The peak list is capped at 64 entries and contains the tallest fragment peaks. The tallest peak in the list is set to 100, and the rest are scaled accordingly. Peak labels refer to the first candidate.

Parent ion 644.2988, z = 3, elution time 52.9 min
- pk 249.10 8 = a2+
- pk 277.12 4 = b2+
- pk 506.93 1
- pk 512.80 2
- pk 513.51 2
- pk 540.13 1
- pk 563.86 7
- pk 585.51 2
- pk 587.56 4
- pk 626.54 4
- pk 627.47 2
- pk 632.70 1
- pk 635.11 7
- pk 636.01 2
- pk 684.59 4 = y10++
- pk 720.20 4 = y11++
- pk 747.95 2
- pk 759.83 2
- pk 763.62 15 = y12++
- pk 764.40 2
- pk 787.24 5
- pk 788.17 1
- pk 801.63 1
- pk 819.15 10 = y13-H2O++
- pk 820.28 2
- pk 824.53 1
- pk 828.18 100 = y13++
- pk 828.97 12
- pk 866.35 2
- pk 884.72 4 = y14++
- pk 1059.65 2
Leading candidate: YIESADFYAFKEEYR (90%)
Modified residues: none
Calculated mass: 1929.8785 Da
Error: -2.0 ppm
Cleavages seen: 5 of 14
Neutral mass: 1929.875 Da
Order not fixed by the main ion series: D6-R15

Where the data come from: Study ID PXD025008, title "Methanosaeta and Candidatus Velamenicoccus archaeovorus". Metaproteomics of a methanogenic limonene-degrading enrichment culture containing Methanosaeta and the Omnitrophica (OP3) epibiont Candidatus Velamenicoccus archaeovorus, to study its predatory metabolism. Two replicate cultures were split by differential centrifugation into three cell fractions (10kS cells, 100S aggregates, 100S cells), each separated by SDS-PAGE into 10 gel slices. Experimental condition: run type: fraction series; organism: Methanosaeta and Candidatus Velamenicoccus archaeovorus (enrichment culture); material: cells; medium: methanogenic medium with limonene as carbon source; fraction: gel slice 10. The protein sample was treated with trypsin for digestion. These are CID spectra acquired on LTQ Orbitrap Velos. Fragments were measured at unit resolution, so match them within 0.5 m/z.